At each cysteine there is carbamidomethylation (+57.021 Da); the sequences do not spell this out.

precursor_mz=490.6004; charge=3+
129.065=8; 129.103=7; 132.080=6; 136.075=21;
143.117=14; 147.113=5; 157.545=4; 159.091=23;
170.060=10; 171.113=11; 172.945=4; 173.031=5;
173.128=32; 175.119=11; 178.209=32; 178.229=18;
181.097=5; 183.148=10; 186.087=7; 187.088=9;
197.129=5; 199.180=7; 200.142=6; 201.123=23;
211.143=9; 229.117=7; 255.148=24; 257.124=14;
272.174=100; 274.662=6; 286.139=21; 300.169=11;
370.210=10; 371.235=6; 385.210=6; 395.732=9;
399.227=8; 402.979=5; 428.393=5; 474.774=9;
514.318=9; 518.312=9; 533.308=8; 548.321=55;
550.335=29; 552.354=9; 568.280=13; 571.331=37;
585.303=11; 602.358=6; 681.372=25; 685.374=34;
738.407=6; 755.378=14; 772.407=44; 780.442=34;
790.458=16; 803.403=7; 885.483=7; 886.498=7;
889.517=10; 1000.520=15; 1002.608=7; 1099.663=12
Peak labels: immonium W (159.091), y1 (175.119), y2-NH3 (255.148), y2 (272.174), int(GLD) (286.139), b2 (300.169), int(IGLD) (399.227), y4 (571.331), b5 (585.303), y5 (685.374), y6-NH3 (755.378), y6 (772.407), y7 (885.483), y8 (1000.520)
Peptide call: WIGLDLSNGK[GG]PR
Conf.: near certain
Precursor error: +0.5 ppm; Share of listed intensity explained: 38%; Bonds covered: 8 of 11; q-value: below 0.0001; Source protein: T-complex protein 1 subunit alpha (TCP1, P17987); Organism: Homo sapiens; Measured neutral mass: 1468.779 Da

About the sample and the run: This one is from Homo sapiens. Recorded for this sample: strain: HEK293T; material: cells; genotype: mysterin RZ finger mutant (H4509A) overexpression; extract: K-ε-GG ubiquitin remnant peptide enrichment. For digestion, trypsin was used. Setup: Orbitrap Fusion Lumos, HCD.